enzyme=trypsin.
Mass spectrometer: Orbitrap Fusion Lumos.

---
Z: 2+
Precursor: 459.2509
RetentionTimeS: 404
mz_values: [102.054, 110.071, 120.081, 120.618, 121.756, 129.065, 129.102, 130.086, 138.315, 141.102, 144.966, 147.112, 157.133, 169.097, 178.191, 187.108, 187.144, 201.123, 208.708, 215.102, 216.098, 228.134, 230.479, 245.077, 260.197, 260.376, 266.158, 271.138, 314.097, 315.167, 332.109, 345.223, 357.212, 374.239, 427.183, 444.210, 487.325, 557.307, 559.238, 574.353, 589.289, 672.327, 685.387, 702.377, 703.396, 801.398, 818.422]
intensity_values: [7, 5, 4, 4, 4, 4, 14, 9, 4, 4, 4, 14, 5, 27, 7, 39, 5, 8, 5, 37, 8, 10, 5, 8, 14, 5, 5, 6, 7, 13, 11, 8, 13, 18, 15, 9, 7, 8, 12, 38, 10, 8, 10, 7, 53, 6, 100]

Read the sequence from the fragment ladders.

Neutral precursor mass: 916.487 Da, from m/z 459.2509 at charge 2+.

y-ion ladder, read starting at the C-terminus, from H2O plus a proton (19.018):
y1 147.112: +128.094 = K
y2 260.197: +113.085 = L/I
y3 374.239: +114.042 = N
y4 487.325: +113.086 = L/I
y5 574.353: +87.028 = S
y6 703.396: +129.043 = E
y7 818.422: +115.026 = D
MH+ exceeds the last y ion by 99.07, corresponding to V

Peptide matched to the spectrum: VDESLNIK, computed mass 916.487 Da. Telling L from I takes more than these masses.

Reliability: 0.99
Fragment assignments:
y7: 818.422
y6: 703.396
a2: 187.108
y5: 574.353
b2: 215.102
y3: 374.239
y1: 147.112
y2: 260.197
y1-H2O: 129.102
y3-NH3: 357.212
int. SLN: 315.167
int. DES: 332.109
int. LN: 228.134
y6-H2O: 685.387
int. ESLN: 444.210
y1-NH3: 130.086
int. SL: 201.123
int. DE: 245.077
imm. E: 102.054
y4: 487.325
int. DES-H2O: 314.097
y7-NH3: 801.398